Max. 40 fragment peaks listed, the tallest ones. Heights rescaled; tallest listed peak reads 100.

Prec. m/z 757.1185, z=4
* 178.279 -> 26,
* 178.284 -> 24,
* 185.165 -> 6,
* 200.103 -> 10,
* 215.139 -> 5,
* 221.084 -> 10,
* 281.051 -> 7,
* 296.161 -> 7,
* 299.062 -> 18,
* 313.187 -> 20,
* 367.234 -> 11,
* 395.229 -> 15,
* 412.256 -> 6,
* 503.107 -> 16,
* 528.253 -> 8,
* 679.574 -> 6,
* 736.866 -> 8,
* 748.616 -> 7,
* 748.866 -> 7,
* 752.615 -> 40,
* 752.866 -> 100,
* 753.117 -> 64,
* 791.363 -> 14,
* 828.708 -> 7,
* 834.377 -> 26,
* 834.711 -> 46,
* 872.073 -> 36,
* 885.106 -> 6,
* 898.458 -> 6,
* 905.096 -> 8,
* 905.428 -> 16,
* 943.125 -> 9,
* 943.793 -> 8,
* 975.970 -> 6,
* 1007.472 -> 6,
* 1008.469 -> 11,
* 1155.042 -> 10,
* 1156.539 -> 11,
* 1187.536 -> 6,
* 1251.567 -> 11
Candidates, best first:
- QALVIEGSDVLANHFGM(ox)APGMLTEHESR | 0.80
- QALVIEGSDVLANHFGMAPGM(ox)LTEHESR | 0.10
Protein: Putative competence-damage inducible protein (cinA, P46323) | Position in protein: 121-148 | Protein's organism: Bacillus subtilis | Observed mass: 3024.445 Da
Peak identities (first sequence):
- 528.253: y4
- 1156.539: y10
- 1007.472: y18 2+
- 791.363: y22 3+
- 834.377: y23 3+
- 872.073: y24 3+
- 905.096: y25 3+
- 200.103: b2
- 313.187: b3
- 412.256: b4
- 296.161: b3-NH3
- 395.229: b4-NH3
- 752.615: precursor-H2O 4+
- 752.866: precursor-NH3 4+
- 215.139: internal LT
- 753.117: precursor-NH3 4+ isotope
- 834.711: y23 3+ isotope
- 905.428: y25 3+ isotope

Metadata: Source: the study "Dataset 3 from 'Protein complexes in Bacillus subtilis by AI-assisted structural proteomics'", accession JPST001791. The analysed material came from Bacillus subtilis subsp. subtilis str. 168. Sample conditions: strain: 168; material: cells, soluble proteome; treatment: in-cell crosslinking with DSSO; extract: crosslinked peptides enriched by cation exchange and size exclusion chromatography. Peptides were produced with trypsin as the protease. The instrument used was Orbitrap Fusion Lumos.